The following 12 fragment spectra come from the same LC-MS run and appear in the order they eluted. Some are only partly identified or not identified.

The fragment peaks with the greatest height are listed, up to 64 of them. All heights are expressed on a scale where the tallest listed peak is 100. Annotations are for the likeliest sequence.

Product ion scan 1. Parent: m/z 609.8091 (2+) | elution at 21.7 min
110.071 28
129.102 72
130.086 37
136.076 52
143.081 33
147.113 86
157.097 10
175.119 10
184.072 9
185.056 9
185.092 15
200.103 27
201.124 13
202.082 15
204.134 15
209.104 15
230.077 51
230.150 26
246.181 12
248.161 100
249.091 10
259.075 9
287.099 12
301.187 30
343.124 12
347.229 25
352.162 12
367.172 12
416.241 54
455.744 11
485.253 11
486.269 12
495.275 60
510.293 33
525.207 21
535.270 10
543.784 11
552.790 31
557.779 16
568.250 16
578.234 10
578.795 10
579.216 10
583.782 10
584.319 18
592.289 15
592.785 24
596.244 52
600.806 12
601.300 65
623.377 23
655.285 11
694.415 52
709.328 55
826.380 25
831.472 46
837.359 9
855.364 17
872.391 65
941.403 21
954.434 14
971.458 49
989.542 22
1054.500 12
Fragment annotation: {"y1 +K": 147.113, "y2 +T": 248.161, "y3 +V": 347.229, "y4 +Y": 510.293, "y5 +I": 623.377, "y6 +A": 694.415, "y7 +H": 831.472, "y7 2+": 416.241, "y9 +GT": 989.542, "y9 2+": 495.275, "y10 2+ +N[Deamidated]": 552.790, "b2 +NN[Deamidated]": 230.077, "b3 +G": 287.099, "b5 +TH": 525.207, "b6 +A": 596.244, "b7 +I": 709.328, "b8 +Y": 872.391, "b9 +V": 971.458, "y1-H2O": 129.102, "y1-NH3": 130.086, "y2-H2O": 230.150, "y9-H2O 2+": 486.269, "y10-H2O 2+": 543.784, "b6-H2O": 578.234, "b6-NH3": 579.216, "b8-NH3": 855.364, "b9-NH3": 954.434, "b10-H2O": 1054.500, "a2": 202.082, "a6": 568.250, "parent-H2O 2+": 600.806, "parent-NH3 2+": 601.300, "int(VT)": 201.124, "int(HA)": 209.104, "int(GTHA)": 367.172, "int(HAIY)": 485.253, "imm H": 110.071, "imm Y": 136.076}
Sequence: NN[Deamidated]GTHAIYVTK
Estimated confidence: 98%
Mass error: -0.3 ppm; Neutral mass: 1217.604 Da

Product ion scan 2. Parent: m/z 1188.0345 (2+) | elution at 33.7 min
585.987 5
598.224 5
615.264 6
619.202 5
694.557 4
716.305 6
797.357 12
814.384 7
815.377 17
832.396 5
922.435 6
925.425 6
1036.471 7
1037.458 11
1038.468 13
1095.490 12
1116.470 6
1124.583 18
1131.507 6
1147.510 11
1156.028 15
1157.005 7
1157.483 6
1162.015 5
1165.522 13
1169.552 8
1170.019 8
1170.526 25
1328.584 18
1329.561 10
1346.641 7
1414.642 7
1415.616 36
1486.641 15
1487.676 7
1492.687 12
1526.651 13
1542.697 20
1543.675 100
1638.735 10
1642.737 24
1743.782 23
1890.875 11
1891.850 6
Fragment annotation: {"y8": 922.435, "y9 +N[Deamidated]": 1037.458, "y10 +Q": 1165.522, "y11 +Y": 1328.584, "y12 +S": 1415.616, "y13 +A": 1486.641, "y14 +G": 1543.675, "y15 +V": 1642.737, "y16 +T": 1743.782, "y17 +F": 1890.875, "y20 2+ +GGA": 1038.468, "y21 2+ +N": 1095.490, "b9": 832.396, "y10-H2O": 1147.510, "y14-NH3": 1526.651, "b7-NH3": 615.264, "b8-NH3": 716.305, "b9-H2O": 814.384, "b9-NH3": 815.377, "parent-CH4SO 2+": 1156.028}
Sequence: NANGGAFTVGASYQN[Deamidated]NDM[Oxidation]TIANK
Estimated confidence: 70%
Next best: NANGGAFTVGASYQ[Deamidated]NNDM[Oxidation]TIANK (confidence 15%); NANGGAFTVGASYQNNDM[Oxidation]TIAN[Deamidated]K (confidence 5%); NANGGAFTVGASYQNN[Deamidated]DM[Oxidation]TIANK (confidence 5%)
The site of the modification is ambiguous.
Neutral mass: 2374.054 Da

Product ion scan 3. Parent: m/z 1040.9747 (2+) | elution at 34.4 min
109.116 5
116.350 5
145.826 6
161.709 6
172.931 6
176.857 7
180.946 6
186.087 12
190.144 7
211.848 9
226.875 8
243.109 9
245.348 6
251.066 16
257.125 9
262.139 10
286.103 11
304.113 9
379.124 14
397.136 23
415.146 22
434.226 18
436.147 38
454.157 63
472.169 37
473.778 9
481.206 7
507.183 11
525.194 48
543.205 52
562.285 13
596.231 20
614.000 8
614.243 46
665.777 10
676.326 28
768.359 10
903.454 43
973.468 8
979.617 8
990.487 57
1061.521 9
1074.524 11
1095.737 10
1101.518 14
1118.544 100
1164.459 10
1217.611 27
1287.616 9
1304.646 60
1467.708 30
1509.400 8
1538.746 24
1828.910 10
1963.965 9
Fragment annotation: {"y2 +DK": 262.139, "y4 +TA": 434.226, "y5 +Q": 562.285, "y6 +N": 676.326, "y9 +GGL": 903.454, "y10 +S": 990.487, "y11 +A": 1061.521, "y12 +G": 1118.544, "y13 +V": 1217.611, "y14 +S": 1304.646, "y15 +Y": 1467.708, "y16 +A": 1538.746, "b3 +[Acetyl]-EDQ": 415.146, "b4 +G": 472.169, "b5 +A": 543.205, "b6 +A": 614.243, "y10-NH3": 973.468, "y12-NH3": 1101.518, "y14-NH3": 1287.616, "b3-H2O": 397.136, "b4-H2O": 454.157, "b5-H2O": 525.194, "b6-H2O": 596.231, "int(QG)": 186.087, "int(NQ)": 243.109, "int(QGA)": 257.125}
Sequence: [Acetyl]-EDQGAAYSVGASGGLNQTADK
Estimated confidence: 85%
Next best: anything else (confidence 15%)
Mass error: +0.2 ppm; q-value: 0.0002; Neutral mass: 2079.935 Da

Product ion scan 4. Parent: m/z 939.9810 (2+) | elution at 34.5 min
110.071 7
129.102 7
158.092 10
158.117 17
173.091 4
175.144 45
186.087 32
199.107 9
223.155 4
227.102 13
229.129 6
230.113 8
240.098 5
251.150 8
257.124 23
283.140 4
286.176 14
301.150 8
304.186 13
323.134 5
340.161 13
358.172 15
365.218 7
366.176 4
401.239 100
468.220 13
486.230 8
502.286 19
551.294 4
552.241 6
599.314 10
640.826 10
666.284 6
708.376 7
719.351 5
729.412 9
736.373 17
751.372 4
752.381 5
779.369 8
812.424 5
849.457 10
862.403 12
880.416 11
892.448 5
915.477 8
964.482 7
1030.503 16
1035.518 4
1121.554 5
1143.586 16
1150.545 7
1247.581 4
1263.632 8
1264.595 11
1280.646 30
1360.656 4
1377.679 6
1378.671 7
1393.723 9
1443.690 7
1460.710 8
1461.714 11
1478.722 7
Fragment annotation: no ion series assigned
Sequence: no peptide assigned
Neutral mass: 1877.947 Da

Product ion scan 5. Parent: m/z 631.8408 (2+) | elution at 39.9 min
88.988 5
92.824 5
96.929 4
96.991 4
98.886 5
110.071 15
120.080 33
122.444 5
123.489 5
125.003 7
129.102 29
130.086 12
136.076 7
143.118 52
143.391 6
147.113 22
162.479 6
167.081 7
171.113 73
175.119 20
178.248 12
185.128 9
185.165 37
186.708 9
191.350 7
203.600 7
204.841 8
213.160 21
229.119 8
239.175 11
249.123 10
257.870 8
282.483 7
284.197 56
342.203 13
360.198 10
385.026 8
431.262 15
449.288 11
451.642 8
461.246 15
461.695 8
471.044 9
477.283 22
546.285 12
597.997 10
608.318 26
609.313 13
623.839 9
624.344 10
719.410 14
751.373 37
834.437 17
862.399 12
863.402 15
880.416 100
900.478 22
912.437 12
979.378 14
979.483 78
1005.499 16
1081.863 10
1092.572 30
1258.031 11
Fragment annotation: {"y1 +R": 175.119, "y3 +GQ": 360.198, "y4 +T": 461.246, "y5 +F": 608.318, "y6 +E[Methyl]": 751.373, "y7 +E": 880.416, "y8 +V": 979.483, "y9 +L": 1092.572, "b2 +AV": 171.113, "b3 +L": 284.197, "y7-H2O": 862.399, "a2": 143.118, "int(VL-CO)": 185.165, "int(VL)": 213.160, "int(VE)": 229.119, "int(FT)": 249.123, "int(LVE)": 342.203, "imm F": 120.080}
Sequence: AVLVEE[Methyl]FTGQR
Estimated confidence: 90%
Mass error: +0.3 ppm; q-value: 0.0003; Neutral mass: 1261.667 Da

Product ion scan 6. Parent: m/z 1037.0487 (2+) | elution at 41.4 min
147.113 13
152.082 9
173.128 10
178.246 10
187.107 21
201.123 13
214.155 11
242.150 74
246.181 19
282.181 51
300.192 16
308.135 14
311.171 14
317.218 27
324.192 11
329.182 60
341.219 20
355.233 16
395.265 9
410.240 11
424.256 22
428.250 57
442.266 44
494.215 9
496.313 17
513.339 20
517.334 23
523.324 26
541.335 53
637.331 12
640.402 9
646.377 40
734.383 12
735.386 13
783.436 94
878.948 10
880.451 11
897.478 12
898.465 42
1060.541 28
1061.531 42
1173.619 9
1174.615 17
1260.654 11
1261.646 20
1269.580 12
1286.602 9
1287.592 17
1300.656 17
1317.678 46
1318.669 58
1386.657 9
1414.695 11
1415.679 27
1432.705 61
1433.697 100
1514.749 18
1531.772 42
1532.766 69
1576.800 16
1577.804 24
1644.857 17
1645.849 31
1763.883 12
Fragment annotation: {"y1 +K": 147.113, "y2 +V": 246.181, "y5 +GTI": 517.334, "y6 +E": 646.377, "y7 +H": 783.436, "y8 +N[Deamidated]": 898.465, "y9 +Y": 1061.531, "y10 +I": 1174.615, "y11 +S": 1261.646, "y12 +G": 1318.669, "y13 +D": 1433.697, "y14 +V": 1532.766, "y15 +L": 1645.849, "b2 +VS": 187.107, "b3 +L": 300.192, "b4 +Q": 428.250, "b5 +L": 541.335, "b6 +V": 640.402, "y8-H2O": 880.451, "y12-H2O": 1300.656, "y13-H2O": 1415.679, "y14-H2O": 1514.749, "y16-NH3 2+": 878.948, "b3-H2O": 282.181, "b4-H2O": 410.240, "b5-H2O": 523.324, "a5": 513.339, "int(SL-CO)": 173.128, "int(SL)": 201.123, "int(LQ-CO)": 214.155, "int(LQ)": 242.150, "int(SLQ-H2O)": 311.171, "int(SLQ)": 329.182, "int(QLV)": 341.219, "int(LQL)": 355.233, "int(SLQL)": 442.266}
Sequence: VSLQLVDGSIYN[Deamidated]HEGTIVK
Estimated confidence: 95%
Mass error: +1.9 ppm; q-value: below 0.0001; Neutral mass: 2072.083 Da

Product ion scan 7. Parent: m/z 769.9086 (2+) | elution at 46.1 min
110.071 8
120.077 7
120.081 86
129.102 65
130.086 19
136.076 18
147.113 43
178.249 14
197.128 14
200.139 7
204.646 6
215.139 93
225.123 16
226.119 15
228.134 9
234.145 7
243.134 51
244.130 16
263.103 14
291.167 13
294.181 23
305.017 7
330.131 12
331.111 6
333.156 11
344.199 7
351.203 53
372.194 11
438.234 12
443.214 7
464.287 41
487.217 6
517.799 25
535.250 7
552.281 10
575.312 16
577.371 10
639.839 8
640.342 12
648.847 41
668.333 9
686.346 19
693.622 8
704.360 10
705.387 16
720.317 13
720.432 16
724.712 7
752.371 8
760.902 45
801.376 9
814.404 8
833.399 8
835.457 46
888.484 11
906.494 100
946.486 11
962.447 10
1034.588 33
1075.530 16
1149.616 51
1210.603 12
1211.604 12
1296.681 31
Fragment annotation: {"y1 +K": 147.113, "y2 +F": 294.181, "y3 +G": 351.203, "y4 +L": 464.287, "y5 +I": 577.371, "y6 +E[Methyl]": 720.432, "y7 +D": 835.457, "y8 +A": 906.494, "y9 +K": 1034.588, "y9 2+": 517.799, "y10 +D": 1149.616, "y10 2+": 575.312, "y11 +F": 1296.681, "y11 2+": 648.847, "y12 2+ +L": 705.387, "b2 +EL": 243.134, "b6": 704.360, "b8 +DE[Methyl]": 962.447, "b9 +I": 1075.530, "y1-H2O": 129.102, "y1-NH3": 130.086, "y8-H2O": 888.484, "y11-H2O 2+": 639.839, "b2-H2O": 225.123, "b3-H2O": 372.194, "b4-H2O": 487.217, "b6-H2O": 686.346, "b7-H2O": 801.376, "a2": 215.139, "parent-H2O 2+": 760.902, "int(KA)": 200.139, "int(DK)": 244.130, "int(FD)": 263.103, "int(ADE[Methyl])": 330.131, "int(ADE[Methyl]I)": 443.214, "imm F": 120.081, "y11-H2O 2+ isotope": 640.342}
Sequence: ELFDKADE[Methyl]ILGFK
Estimated confidence: 90%
Mass error: -0.1 ppm; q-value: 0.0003; Taxon: Prevotella intermedia; Neutral mass: 1537.803 Da

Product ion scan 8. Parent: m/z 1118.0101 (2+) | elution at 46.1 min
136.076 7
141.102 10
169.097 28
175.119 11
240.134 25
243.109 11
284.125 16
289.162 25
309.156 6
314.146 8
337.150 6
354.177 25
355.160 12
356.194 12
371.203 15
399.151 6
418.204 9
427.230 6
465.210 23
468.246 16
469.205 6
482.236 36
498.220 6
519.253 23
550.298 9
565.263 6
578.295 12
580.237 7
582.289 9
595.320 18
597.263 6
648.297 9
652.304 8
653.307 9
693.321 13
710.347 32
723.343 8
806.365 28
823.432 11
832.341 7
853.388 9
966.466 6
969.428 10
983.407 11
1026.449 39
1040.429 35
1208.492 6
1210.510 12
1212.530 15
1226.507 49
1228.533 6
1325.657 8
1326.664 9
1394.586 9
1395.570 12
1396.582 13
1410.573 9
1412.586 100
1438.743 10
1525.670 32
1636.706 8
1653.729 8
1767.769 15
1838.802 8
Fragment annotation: no ion series assigned
Sequence: unidentified
Neutral mass: 2234.006 Da

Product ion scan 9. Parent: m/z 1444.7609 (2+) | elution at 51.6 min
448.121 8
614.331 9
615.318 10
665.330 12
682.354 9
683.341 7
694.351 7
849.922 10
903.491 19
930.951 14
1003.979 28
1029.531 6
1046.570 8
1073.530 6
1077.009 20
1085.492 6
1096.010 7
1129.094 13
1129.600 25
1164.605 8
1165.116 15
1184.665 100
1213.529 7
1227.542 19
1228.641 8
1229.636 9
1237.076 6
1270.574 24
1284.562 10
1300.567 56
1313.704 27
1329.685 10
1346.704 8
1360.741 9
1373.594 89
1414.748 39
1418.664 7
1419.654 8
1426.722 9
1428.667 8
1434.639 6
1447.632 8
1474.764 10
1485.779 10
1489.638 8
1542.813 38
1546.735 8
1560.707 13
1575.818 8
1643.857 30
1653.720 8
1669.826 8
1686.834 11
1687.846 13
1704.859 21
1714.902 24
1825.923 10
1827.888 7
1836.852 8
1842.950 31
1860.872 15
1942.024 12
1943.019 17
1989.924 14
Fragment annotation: {"y11": 903.491, "y14 +PAL": 1184.665, "y15 +E": 1313.704, "y16 +T": 1414.748, "y17 +A": 1485.779, "y18 +G": 1542.813, "y19 +T": 1643.857, "y20 +A": 1714.902, "y21 +Q": 1842.950, "y22 +V": 1942.024, "y25 2+ +PAF": 1129.094, "y26 2+ +A": 1164.605, "b10": 1046.570, "b13 +QAT": 1346.704, "b15 +GA": 1474.764, "b16 +T": 1575.818, "b17 +E": 1704.859, "y21-NH3": 1825.923, "b6-H2O": 614.331, "b6-NH3": 615.318, "b10-NH3": 1029.531, "b12-NH3": 1228.641, "b13-NH3": 1329.685, "b17-H2O": 1686.834, "b17-NH3": 1687.846, "y25 2+ isotope": 1129.600, "y26 2+ isotope": 1165.116, "b12-NH3 isotope": 1229.636, "y22 isotope": 1943.019}
Sequence: QITFAAPAFVQATGATEPALSGAVAATAAGK
Estimated confidence: 90%
Mass error: -0.3 ppm; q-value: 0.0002; Neutral mass: 2887.507 Da

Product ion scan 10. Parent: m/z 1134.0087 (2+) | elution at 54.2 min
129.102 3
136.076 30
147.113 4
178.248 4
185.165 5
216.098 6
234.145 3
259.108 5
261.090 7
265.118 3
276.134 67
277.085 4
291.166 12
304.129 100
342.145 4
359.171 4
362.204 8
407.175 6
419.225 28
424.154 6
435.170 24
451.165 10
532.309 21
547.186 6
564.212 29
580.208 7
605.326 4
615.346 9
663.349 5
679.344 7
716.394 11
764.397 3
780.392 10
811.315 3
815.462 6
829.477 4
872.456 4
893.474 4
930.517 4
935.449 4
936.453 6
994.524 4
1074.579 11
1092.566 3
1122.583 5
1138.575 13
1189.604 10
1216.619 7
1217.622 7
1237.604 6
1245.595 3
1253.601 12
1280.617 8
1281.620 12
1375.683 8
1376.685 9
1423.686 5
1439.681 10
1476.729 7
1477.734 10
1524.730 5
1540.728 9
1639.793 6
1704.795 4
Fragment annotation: {"y1 +K": 147.113, "y2 +S": 234.145, "y3 +G": 291.166, "y4 +A": 362.204, "y5 +G": 419.225, "y6 +L": 532.309, "y7 +M[Oxidation]": 679.344, "y8 +T": 780.392, "y9 +L": 893.474, "y10 +T": 994.524, "y12 +GS": 1138.575, "y13 +D": 1253.601, "y14 +W": 1439.681, "y15 +T": 1540.728, "b2 +[Delta:H(2)C(2)]-NY": 304.129, "b3 +M": 435.170, "b4 +E": 564.212, "y1-H2O": 129.102, "y7-CH4SO": 615.346, "y8-CH4SO": 716.394, "y9-CH4SO": 829.477, "y12-CH4SO": 1074.579, "y13-CH4SO": 1189.604, "y14-CH4SO": 1375.683, "y15-CH4SO": 1476.729, "y16-CH4SO": 1639.793, "b4-NH3": 547.186, "a2": 276.134, "a3": 407.175, "int(AGS)": 216.098, "int(ME)": 261.090, "int(YT)": 265.118, "int(YME)": 424.154, "imm Y": 136.076, "y14-CH4SO isotope": 1376.685, "y15-CH4SO isotope": 1477.734}
Sequence: [Delta:H(2)C(2)]-NYMEYTWDGSTLTM[Oxidation]LGAGSK
Estimated confidence: 85%
Next best: anything else (confidence 15%)
Mass error: +4.7 ppm; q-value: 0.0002; Neutral mass: 2266.003 Da

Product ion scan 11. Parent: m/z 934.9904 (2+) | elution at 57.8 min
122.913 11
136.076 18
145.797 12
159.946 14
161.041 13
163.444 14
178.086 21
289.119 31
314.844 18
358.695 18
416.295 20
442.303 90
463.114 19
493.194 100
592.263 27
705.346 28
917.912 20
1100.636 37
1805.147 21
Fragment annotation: {"y4": 442.303, "b4": 493.194, "b5 +V": 592.263, "b6 +I": 705.346, "y10-CH4SO": 1100.636, "b2-H2O": 289.119, "a1": 178.086, "imm Y": 136.076}
Sequence: [Acetyl]-YTADVIYGM[Oxidation]LELPVVK
Estimated confidence: 20%
Next best: [Acetyl]-YTADVIYGM[Oxidation]LEIPVVK (confidence 20%); anything else (confidence 60%)
I/L variants: identical fragment masses.
Neutral mass: 1867.966 Da

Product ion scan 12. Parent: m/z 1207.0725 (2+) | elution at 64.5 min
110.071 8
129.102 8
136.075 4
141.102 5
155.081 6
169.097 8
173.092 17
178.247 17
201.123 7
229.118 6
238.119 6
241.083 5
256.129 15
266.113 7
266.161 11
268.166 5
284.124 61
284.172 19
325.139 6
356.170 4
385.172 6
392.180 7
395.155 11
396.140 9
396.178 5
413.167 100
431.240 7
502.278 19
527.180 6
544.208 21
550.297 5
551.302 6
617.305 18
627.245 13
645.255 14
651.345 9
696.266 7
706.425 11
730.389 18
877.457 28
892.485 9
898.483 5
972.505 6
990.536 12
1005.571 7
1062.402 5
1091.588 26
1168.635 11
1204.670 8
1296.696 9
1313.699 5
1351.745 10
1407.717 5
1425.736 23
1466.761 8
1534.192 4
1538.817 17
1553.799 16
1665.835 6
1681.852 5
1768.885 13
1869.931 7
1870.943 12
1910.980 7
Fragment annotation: {"y2 +HK": 284.172, "y3 +F": 431.240, "y4 +A": 502.278, "y5 +D": 617.305, "y6 +I": 730.389, "y7 +F": 877.457, "y8 +L": 990.536, "y9 +T": 1091.588, "y10 +I": 1204.670, "y11 +F": 1351.745, "y12 +D": 1466.761, "y13 +S": 1553.799, "y14 +Q": 1681.852, "y15 +S": 1768.885, "y16 +T": 1869.931, "b2 +[Delta:H(2)C(2)]-EQ": 284.124, "b3 +E": 413.167, "b4 +M": 544.208, "b5 +T": 645.255, "b9": 1062.402, "y1-H2O": 129.102, "y2-H2O": 266.161, "b2-H2O": 266.113, "b3-H2O": 395.155, "b3-NH3": 396.140, "b4-NH3": 527.180, "b5-H2O": 627.245, "a2": 256.129, "a3": 385.172, "int(ID-CO)": 201.123, "int(ID)": 229.118, "int(AFH)": 356.170, "imm H": 110.071, "y16 isotope": 1870.943}
Sequence: [Delta:H(2)C(2)]-EQEMTSQSDFITLFIDAFHK
Estimated confidence: 85%
Next best: anything else (confidence 15%)
Mass error: -0.1 ppm; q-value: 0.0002; Neutral mass: 2412.130 Da

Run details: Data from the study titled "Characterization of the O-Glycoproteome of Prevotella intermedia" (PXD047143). Sample species: Prevotella intermedia ATCC 25611 = DSM 20706. Digestion protease: trypsin. The data come from Orbitrap Fusion Lumos.